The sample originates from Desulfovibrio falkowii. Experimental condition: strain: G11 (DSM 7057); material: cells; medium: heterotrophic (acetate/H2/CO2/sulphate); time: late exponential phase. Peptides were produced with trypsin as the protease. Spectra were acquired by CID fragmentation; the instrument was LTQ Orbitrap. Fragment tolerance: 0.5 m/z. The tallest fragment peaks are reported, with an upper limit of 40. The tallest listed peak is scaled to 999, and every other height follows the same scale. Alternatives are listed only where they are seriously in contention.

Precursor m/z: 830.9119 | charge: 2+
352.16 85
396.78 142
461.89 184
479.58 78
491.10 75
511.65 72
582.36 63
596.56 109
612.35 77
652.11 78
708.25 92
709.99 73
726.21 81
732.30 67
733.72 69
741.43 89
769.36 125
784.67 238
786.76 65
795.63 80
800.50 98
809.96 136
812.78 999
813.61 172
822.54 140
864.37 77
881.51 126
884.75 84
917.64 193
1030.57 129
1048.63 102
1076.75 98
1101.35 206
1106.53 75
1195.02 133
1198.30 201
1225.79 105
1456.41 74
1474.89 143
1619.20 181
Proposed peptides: {"GTSEANAIKQEQQEK": "fairly confident, 90%"}
Chemical formula: C67H113N21O28
Mass error: +1.7 ppm
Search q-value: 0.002
Protein's organism: Desulfovibrio falkowii
Precursor neutral mass: 1659.809 Da
Order not fixed by the main ion series: G1-S3, E4-A7, K9-K15
Fragment annotation: 708.25: y12++, 726.21: b8-H2O, 917.64: y7, 1030.57: y8